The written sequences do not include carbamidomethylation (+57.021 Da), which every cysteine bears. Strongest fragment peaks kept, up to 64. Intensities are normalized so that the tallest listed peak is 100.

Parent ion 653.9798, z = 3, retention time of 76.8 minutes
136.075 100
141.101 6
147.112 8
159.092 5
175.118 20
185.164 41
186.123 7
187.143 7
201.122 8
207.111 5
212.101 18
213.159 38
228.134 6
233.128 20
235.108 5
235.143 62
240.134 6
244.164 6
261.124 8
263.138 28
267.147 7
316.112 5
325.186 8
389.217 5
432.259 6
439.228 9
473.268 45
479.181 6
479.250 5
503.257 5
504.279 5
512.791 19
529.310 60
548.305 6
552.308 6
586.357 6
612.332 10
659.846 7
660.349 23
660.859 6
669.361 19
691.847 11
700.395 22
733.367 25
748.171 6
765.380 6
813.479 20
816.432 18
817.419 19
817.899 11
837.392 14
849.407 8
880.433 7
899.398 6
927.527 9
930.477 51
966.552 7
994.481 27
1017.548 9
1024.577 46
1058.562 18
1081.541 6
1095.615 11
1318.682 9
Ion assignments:
| m/z | ion |
|---|---|
| 136.075 | imm(Y) |
| 175.118 | y1 |
| 235.143 | a2 |
| 263.138 | b2 |
| 316.112 | internal-AED |
| 389.217 | internal-PYK |
| 432.259 | y4 |
| 479.181 | internal-YAED |
| 529.310 | y5 |
| 659.846 | y12-CH4SO^2 |
| 691.847 | y12^2 |
| 733.367 | y7 |
| 816.432 | y8-CH4SO |
| 849.407 | y15^2 |
| 880.433 | y8 |
| 930.477 | y9-CH4SO |
| 994.481 | y9 |
Match: VYAEDPYKNFGM(+15.99)PSIGR
Confidence in the match: near certain, 99%
Calculated monoisotopic mass: 1958.9196 Da
Precursor mass error: -1.1 ppm
Cleavages seen: 8 of 16
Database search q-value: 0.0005
Species: Mytilus edulis

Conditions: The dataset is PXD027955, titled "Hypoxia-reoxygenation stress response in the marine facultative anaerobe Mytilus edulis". Origin (species): Mytilus edulis. Experimental condition: material: digestive gland mitochondria; extract: phosphoprotein enrichment; treatment: hypoxia-reoxygenation (10 min anoxia, 15 min reoxygenation). Digestion: trypsin. Instrument for these spectra: Q Exactive.